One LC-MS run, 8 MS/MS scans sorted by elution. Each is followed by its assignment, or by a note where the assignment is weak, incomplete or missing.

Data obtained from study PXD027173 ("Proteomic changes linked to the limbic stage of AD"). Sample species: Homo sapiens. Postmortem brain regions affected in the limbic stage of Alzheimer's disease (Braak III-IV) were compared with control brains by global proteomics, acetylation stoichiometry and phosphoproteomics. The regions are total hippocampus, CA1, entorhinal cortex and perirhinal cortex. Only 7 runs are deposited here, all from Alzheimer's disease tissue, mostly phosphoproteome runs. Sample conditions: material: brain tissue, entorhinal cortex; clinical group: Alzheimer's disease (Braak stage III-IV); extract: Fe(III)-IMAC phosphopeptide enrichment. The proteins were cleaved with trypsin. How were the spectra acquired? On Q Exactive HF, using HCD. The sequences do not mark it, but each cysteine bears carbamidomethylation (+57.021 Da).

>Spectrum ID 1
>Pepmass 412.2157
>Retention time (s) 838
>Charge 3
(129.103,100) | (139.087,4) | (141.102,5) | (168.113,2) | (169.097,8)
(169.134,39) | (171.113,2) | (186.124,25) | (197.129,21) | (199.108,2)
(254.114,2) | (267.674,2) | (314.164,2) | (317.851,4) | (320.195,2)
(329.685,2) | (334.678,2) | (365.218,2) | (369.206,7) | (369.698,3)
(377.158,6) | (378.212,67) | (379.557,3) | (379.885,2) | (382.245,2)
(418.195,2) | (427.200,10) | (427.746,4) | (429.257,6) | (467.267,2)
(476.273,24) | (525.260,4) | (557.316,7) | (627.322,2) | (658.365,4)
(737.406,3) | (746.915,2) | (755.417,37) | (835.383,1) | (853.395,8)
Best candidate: GKPVPTQGS[Phospho]RK (confidence 0.95); alternatively GKPVPT[Phospho]QGSRK (confidence 0.05)
Monoisotopic mass: 1233.6231 Da
Error: +1.8 ppm
Source protein: 2',3'-cyclic-nucleotide 3'-phosphodiesterase (CNP, P09543)
Fragment ions (best match): {"129.10": "y1-H2O+", "168.11": "b2-H2O+", "169.10": "b2-NH3+", "169.13": "PV-CO internal", "171.11": "PT-CO internal", "186.12": "b2+", "197.13": "PV internal", "199.11": "PT internal", "329.69": "y6-H3PO4++", "365.22": "b4-NH3+", "378.21": "y7-H3PO4++", "379.56": "parent-H3PO4+++", "382.25": "b4+", "418.20": "y7-H2O++", "427.20": "y7++", "427.75": "y8-H3PO4++", "429.26": "y4-H3PO4+", "476.27": "y9-H3PO4++", "525.26": "y9++", "557.32": "y5-H3PO4+", "658.37": "y6-H3PO4+", "755.42": "y7-H3PO4+", "835.38": "y7-H2O+", "853.40": "y7+"}

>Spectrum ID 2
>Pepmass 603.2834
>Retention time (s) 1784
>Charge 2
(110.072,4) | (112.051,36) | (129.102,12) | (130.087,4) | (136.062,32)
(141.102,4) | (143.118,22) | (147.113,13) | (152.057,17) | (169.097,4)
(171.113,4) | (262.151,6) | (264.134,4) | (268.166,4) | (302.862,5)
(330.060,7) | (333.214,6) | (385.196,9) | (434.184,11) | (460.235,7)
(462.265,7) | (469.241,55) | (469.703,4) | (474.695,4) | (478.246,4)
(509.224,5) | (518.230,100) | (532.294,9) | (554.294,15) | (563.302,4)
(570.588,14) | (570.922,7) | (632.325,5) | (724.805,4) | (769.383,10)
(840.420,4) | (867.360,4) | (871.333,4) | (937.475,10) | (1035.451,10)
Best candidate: GLPAHS[Phospho]TESVK (confidence 0.90); alternatively GLPAHST[Phospho]ESVK (confidence 0.05)
Monoisotopic mass: 1204.5489 Da
Error: +2.8 ppm
Source protein: Monocarboxylate transporter 14 (SLC16A14, Q7RTX9)
Fragment ions (best match): {"110.07": "imm(H)", "129.10": "y1-H2O+", "130.09": "y1-NH3+", "141.10": "PA-CO internal", "143.12": "a2+", "147.11": "y1+", "169.10": "PA internal", "171.11": "b2+", "268.17": "b3+", "333.21": "y3+", "385.20": "y7-H3PO4++", "434.18": "y7++", "469.24": "y9-H3PO4++", "469.70": "y8++", "509.22": "y9-H2O++", "518.23": "y9++", "554.29": "parent-H3PO4++", "563.30": "y5+", "632.33": "y6-H3PO4+", "769.38": "y7-H3PO4+", "840.42": "y8-H3PO4+", "867.36": "y7+", "937.48": "y9-H3PO4+", "1035.45": "y9+"}

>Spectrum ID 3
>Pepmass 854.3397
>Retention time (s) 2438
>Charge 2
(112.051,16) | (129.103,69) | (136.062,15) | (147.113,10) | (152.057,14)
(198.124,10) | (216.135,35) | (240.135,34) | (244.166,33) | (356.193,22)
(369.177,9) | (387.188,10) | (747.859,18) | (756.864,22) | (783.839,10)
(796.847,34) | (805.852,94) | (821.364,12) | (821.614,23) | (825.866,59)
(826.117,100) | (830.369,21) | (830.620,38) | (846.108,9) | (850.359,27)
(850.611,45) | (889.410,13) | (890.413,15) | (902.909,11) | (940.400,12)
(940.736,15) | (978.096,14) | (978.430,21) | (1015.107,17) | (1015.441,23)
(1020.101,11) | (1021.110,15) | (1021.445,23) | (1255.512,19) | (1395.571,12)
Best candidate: SKS[Phospho]APTS[Phospho]PCDQEIK (confidence 0.60); alternatively SKS[Phospho]APT[Phospho]SPCDQEIK (confidence 0.15); alternatively S[Phospho]KSAPTS[Phospho]PCDQEIK (confidence 0.10)
Source protein: Protein kinase C epsilon type (PRKCE, Q02156)
Fragment ions (best match): {"129.10": "y1-H2O+", "147.11": "y1+", "198.12": "b2-H2O+", "216.14": "b2+", "356.19": "b4-H3PO4+", "889.41": "y7+"}

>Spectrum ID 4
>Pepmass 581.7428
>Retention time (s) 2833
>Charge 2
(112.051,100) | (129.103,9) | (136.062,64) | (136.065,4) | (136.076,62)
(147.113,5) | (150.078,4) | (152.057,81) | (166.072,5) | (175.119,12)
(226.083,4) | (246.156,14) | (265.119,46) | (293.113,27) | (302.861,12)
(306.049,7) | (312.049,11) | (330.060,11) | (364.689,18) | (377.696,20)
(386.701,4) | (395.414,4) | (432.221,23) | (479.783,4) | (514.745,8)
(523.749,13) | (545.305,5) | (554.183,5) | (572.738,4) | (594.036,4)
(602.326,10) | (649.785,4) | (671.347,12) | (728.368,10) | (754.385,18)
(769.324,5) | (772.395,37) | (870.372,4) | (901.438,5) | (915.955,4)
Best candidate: YETS[Phospho]GIGEAR (confidence 0.99)
Monoisotopic mass: 1161.4703 Da
Error: +0.6 ppm
Source protein: Syntaxin-binding protein 1 (STXBP1, P61764)
Fragment ions: {"136.08": "imm(Y)", "175.12": "y1+", "246.16": "y2+", "265.12": "a2+", "293.11": "b2+", "386.70": "y8-H3PO4++", "432.22": "y4+", "545.31": "y5+", "572.74": "parent-H2O++", "602.33": "y6+", "671.35": "y7-H3PO4+", "769.32": "y7+", "772.40": "y8-H3PO4+", "870.37": "y8+", "901.44": "y9-H3PO4+"}

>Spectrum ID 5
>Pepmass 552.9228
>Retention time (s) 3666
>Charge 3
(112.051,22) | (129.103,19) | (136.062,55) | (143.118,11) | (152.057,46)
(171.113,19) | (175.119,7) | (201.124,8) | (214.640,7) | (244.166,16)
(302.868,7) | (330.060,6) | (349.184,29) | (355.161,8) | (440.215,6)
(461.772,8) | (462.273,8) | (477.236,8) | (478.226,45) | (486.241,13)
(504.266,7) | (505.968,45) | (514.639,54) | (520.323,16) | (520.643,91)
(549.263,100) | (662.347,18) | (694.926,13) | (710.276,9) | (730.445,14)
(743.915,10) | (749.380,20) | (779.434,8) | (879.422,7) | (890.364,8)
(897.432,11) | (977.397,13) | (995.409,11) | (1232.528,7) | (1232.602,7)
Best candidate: GDS[Phospho]LKEPTSIAESSR (confidence 0.99)
Monoisotopic mass: 1655.7404 Da
Error: +3.7 ppm
Source protein: Palmitoyltransferase ZDHHC5 (ZDHHC5, Q9C0B5)
Fragment ions: {"175.12": "y1+", "349.18": "y3+", "355.16": "b4-H3PO4+", "478.23": "y4+", "549.26": "y5+", "662.35": "y6+", "710.28": "b6+", "749.38": "y7+", "890.36": "b8-H2O+", "897.43": "b9-H3PO4+", "977.40": "b9-H2O+", "995.41": "b9+"}

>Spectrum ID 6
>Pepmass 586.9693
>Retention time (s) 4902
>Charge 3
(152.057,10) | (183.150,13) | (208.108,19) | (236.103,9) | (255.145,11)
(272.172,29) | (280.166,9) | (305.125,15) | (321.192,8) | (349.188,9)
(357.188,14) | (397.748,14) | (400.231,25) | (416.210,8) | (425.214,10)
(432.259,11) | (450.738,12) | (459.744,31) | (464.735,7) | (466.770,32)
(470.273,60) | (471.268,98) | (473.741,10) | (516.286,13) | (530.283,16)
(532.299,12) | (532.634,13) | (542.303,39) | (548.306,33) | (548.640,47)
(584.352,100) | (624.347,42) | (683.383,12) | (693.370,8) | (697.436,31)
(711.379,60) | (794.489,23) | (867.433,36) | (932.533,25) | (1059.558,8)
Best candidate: RAELPGSSS[Phospho]PLLAQPR (confidence 0.90); alternatively RAELPGSS[Phospho]SPLLAQPR (confidence 0.05)
Monoisotopic mass: 1757.8825 Da
Error: +2.0 ppm
Source protein: Rho GTPase-activating protein 39 (ARHGAP39, Q9C0H5)
Fragment ions (best match): {"255.15": "y2-NH3+", "272.17": "y2+", "357.19": "b3+", "397.75": "y7++", "400.23": "y3+", "432.26": "y8-H3PO4++", "470.27": "b4+", "471.27": "y4+", "584.35": "y5+", "624.35": "b6+", "683.38": "a7+", "693.37": "b7-H2O+", "697.44": "y6+", "711.38": "b7+", "794.49": "y7+", "867.43": "b9-H3PO4+"}

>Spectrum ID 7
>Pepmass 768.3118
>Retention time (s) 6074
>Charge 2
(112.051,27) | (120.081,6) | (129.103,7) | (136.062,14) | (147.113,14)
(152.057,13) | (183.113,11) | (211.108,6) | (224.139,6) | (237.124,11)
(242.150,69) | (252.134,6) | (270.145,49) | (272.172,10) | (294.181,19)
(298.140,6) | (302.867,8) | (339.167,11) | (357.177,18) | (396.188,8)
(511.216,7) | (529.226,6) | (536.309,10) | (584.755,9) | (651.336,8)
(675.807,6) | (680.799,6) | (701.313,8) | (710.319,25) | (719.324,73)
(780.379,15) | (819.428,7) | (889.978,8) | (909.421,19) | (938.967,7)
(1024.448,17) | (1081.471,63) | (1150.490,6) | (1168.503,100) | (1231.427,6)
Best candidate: SS[Phospho]LSGDEEDELFK (confidence 0.80); alternatively S[Phospho]SLSGDEEDELFK (confidence 0.20)
Source protein: FK506-binding protein 15 (FKBP15, Q5T1M5)
Fragment ions (best match): {"120.08": "imm(F)", "129.10": "y1-H2O+", "147.11": "y1+", "270.15": "b3-H3PO4+", "294.18": "y2+", "357.18": "b4-H3PO4+", "529.23": "b6-H3PO4+", "536.31": "y4+", "584.76": "y10++", "651.34": "y5+", "675.81": "y12-H3PO4++", "719.32": "parent-H3PO4++", "780.38": "y6+", "909.42": "y7+", "1024.45": "y8+", "1081.47": "y9+", "1150.49": "y10-H2O+", "1168.50": "y10+"}

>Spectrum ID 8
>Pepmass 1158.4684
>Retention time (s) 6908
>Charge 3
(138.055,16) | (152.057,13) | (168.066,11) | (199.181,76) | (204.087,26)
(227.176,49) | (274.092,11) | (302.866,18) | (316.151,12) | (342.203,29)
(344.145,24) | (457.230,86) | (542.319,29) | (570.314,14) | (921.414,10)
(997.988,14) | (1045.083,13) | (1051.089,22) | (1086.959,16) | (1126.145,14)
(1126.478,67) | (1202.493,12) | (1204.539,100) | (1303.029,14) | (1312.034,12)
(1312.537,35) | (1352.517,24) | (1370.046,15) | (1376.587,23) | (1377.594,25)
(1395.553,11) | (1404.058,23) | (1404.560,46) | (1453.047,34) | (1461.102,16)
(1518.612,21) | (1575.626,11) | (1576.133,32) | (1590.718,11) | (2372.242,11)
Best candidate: LLDDIS[Phospho]NGYDDSEDGGHTLGDPSYSYETTEK (confidence 0.45); alternatively LLDDISNGY[Phospho]DDSEDGGHTLGDPSYSYETTEK (confidence 0.30); alternatively LLDDISNGYDDS[Phospho]EDGGHTLGDPSYSYETTEK (confidence 0.15)
Source protein: Microtubule-associated protein 1B (MAP1B, P46821)
Fragment ions (best match): {"199.18": "a2+", "227.18": "b2+", "342.20": "b3+", "344.15": "LDD internal", "457.23": "b4+", "542.32": "a5+", "570.31": "b5+", "921.41": "y17++", "1086.96": "y20++", "1204.54": "y10+", "1303.03": "y24-H2O++", "1312.03": "y24++", "1312.54": "y24++ M+1", "1376.59": "y12+", "1377.59": "y12+ M+1", "1590.72": "y14+"}